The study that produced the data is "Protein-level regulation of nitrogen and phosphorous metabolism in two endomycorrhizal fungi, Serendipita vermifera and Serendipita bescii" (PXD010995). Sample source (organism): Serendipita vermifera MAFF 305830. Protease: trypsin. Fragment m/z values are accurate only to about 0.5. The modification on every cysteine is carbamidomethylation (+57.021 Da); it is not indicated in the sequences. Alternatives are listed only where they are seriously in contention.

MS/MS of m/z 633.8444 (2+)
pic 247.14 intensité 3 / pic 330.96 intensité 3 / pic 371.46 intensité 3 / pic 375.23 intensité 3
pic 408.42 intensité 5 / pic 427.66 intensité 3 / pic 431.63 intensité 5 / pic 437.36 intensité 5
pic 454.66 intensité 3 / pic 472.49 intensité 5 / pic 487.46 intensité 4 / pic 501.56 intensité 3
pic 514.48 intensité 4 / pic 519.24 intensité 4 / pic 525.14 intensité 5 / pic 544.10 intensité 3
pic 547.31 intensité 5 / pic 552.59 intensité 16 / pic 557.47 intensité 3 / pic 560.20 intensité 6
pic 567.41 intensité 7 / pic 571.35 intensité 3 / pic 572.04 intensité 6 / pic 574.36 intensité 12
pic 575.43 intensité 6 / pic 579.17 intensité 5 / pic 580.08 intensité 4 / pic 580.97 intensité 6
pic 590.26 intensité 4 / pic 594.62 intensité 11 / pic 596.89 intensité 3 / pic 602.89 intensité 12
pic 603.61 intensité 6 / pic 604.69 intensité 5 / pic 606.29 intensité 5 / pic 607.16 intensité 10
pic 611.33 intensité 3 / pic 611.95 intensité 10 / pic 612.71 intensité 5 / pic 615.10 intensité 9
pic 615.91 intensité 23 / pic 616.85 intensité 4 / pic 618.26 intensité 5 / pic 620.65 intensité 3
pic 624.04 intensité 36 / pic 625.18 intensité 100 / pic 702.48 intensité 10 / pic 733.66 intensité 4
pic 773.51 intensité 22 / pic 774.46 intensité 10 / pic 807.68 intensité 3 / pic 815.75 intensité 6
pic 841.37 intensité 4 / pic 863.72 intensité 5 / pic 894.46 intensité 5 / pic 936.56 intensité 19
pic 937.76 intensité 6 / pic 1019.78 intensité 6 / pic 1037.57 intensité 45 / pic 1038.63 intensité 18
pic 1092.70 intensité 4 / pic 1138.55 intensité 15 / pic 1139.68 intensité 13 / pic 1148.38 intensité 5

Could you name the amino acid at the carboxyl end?
Arginine, written R.

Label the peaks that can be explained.
p-H2O^2 625.18 | y9 1037.57 | y7 773.51 | y8 936.56 | y9 isotope 1038.63 | y10 1138.55 | y10 isotope 1139.68 | y5 574.36 | y6 702.48 | y7 isotope 774.46 | y8 isotope 937.76 | y5 isotope 575.43 | b5-H2O 547.31 | y4 487.46 | b10 1092.70

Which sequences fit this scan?
KTTYAQSAQIR
Probability: 0.99
Not ruled out: nothing close

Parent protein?
Small ribosomal subunit protein eS1 (RPS1, A0A0C3BPM9), residues 152 to 162.